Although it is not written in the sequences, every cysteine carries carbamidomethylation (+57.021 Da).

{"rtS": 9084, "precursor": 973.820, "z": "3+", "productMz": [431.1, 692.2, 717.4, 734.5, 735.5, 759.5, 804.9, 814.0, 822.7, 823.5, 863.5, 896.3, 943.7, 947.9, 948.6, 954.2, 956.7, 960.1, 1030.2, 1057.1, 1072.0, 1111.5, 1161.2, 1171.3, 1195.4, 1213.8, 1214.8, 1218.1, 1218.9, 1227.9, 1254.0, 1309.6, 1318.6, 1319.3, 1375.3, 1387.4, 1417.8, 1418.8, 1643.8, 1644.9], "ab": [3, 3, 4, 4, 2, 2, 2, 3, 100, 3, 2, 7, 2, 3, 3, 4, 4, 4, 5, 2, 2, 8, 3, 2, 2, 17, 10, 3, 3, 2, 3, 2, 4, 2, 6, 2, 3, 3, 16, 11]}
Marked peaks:
| m/z | ion |
|---|---|
| 692.2 | y(12)²⁺ |
| 947.9 | y(17)²⁺ |
| 1111.5 | y(19)²⁺ +YY |
| 1254.0 | y(22)²⁺ +ADV |
| 1387.4 | b(24)²⁺ |
Sequences that fit:
1) [Carbamyl]-QIEADVYYGIQTLRASENFPITGYK (confidence 0.35)
Measured neutral mass: 2918.438 Da

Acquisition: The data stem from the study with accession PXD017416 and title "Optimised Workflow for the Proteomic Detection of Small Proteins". Organism(s): Bacillus subtilis subsp. subtilis str. 168. Protein cleavage by trypsin. Fragmentation: CID. Fragment tolerance: 0.5 m/z.